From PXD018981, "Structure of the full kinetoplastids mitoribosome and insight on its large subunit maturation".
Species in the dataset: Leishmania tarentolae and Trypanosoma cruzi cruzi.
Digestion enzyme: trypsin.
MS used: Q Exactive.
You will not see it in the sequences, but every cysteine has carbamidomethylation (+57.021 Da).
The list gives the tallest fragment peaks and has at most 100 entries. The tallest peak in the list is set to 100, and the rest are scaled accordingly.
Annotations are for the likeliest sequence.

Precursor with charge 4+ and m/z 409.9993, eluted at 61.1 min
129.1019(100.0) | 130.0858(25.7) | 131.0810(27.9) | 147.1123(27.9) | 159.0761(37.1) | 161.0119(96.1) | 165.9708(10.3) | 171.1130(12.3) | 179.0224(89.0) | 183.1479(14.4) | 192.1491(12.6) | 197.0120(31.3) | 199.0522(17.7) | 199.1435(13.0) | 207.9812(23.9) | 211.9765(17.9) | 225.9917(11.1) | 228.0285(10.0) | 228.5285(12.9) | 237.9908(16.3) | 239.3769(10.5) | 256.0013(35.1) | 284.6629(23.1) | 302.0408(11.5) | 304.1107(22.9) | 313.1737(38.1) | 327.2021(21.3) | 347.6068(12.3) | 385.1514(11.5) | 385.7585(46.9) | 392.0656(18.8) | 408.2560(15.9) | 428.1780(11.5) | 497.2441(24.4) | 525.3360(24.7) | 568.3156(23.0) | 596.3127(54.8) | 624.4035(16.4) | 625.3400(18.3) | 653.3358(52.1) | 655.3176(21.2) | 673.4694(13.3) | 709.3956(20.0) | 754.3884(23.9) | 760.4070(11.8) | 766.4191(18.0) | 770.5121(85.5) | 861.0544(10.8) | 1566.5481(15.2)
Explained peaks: 129.1019 [y1-18], 130.0858 [y1-17], 131.0810 [a2], 147.1123 [y1], 159.0761 [b2], 327.2021 [internal-NVL], 385.7585 [y7(2+)], 497.2441 [internal-PREN], 525.3360 [internal-PTKVV], 596.3127 [internal-PRENV], 624.4035 [internal-PTKVVV], 655.3176 [b6], 673.4694 [y6], 709.3956 [internal-PRENVL], 754.3884 [b7], 770.5121 [y7]
Assignment: TGPRENVLPTKVVVK
Certainty: highly likely, 90%
Molecular formula: C73H129N21O21
Theoretical neutral mass: 1635.9672 Da
Explained intensity: 43%
Cleavages seen: 6 of 14
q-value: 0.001
Precursor neutral mass: 1635.968 Da
Stretches of unproven order: T1-G2, P3-N6, T10-V14